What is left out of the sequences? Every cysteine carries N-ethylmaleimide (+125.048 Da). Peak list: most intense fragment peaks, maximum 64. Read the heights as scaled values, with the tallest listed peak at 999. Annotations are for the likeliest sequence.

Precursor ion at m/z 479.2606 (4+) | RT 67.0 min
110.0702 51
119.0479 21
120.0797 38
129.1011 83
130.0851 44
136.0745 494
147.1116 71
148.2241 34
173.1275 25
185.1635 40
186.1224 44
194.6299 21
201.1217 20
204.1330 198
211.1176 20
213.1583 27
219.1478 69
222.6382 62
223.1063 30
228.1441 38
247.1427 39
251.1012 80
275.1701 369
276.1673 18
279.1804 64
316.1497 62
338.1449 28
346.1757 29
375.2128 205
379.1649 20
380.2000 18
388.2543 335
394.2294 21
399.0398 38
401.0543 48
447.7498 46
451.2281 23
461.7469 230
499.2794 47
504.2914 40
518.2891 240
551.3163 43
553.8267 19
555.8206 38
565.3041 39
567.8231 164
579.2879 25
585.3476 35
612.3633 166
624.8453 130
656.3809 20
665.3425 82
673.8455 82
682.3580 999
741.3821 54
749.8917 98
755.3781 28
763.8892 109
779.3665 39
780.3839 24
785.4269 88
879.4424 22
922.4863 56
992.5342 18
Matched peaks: 147.1116 y1 | 204.1330 y2 | 275.1701 y3 | 388.2543 y4 | 194.6299 y4^2 | 551.3163 y5 | 780.3839 y7 | 879.4424 y8 | 992.5342 y9 | 565.3041 y10^2 | 665.3425 y12^2 | 228.1441 b2 | 375.2128 b3 | 585.3476 b5 | 656.3809 b6 | 785.4269 b7 | 922.4863 b8 | 461.7469 b8^2 | 518.2891 b9^2 | 567.8231 b10^2 | 624.8453 b11^2 | 682.3580 b12^2 | 763.8892 b13^2 | 129.1011 y1-H2O | 130.0851 y1-NH3 | 186.1224 y2-H2O | 211.1176 b2-NH3 | 673.8455 b12-NH3^2 | 755.3781 b13-NH3^2 | 185.1635 int LV-CO | 213.1583 int LV | 338.1449 int AEH | 451.2281 int IAEH | 110.0702 immonium H | 120.0797 immonium F | 136.0745 immonium Y
Call: ARFPIAEHLVNDYLAGK (confident, 99%)
Monoisotopic mass: 1913.0159 Da
Mass error: -1.4 ppm
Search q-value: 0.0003
Observed mass: 1913.013 Da
Order taken from the database: A1-R2, P4-I5

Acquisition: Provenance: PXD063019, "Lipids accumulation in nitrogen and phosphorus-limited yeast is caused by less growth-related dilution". Species listed for the study: Yarrowia lipolytica and Rhodotorula toruloides. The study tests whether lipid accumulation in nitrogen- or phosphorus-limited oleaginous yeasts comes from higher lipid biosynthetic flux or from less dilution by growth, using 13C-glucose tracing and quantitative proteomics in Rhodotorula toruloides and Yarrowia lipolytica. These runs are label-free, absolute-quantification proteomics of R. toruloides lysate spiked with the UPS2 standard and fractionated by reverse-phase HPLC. Enzymatic digestion was performed using trypsin. Fragmentation used: HCD.